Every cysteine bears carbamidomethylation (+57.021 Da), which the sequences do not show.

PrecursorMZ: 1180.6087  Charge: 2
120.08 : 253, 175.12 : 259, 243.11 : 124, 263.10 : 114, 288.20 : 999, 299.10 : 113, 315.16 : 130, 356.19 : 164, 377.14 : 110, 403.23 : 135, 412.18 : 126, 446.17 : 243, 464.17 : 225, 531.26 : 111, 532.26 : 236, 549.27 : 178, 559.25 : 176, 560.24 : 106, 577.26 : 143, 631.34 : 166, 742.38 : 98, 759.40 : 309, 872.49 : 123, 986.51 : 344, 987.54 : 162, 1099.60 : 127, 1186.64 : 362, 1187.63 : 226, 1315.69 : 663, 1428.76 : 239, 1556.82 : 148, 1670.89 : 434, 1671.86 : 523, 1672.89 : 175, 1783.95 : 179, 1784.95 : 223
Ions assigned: y1 +R at 175.12, y2 +I at 288.20, y3 +D at 403.23, y5 +VE at 631.34, y6 +Q at 759.40, y7 +I at 872.49, y8 +N at 986.51, y9 +L at 1099.60, y10 +S at 1186.64, y11 +E at 1315.69, y12 +I at 1428.76, y13 +Q at 1556.82, y14 +N at 1670.89, y15 +I at 1783.95, b2 +FD at 263.10, b3 +N at 377.14, b4 +S at 464.17, b5 +L at 577.26, y6-NH3 at 742.38, b4-H2O at 446.17, b5-H2O at 559.25, b5-NH3 at 560.24, internal NQ at 243.11, internal NSL at 315.16, internal INQ at 356.19, Imm-F at 120.08, y15 M+1 at 1784.95
Likeliest peptide: FDNSLINQIESLNIQVEDIR - secure, 99%
Monoisotopic mass: 2359.2020 Da | Mass error: +0.4 ppm | Backbone bonds with an ion: 17 of 19 | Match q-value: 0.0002 | Protein's organism: Rattus norvegicus

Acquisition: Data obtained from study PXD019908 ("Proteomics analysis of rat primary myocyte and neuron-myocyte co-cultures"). Sample source (organism): Rattus norvegicus. Conditions of this sample: material: neonatal cardiomyocyte and sympathetic neuron co-culture cells; treatment: co-culture with sympathetic stellate neurons. The proteins underwent trypsin digestion. Analysis was carried out on Q Exactive.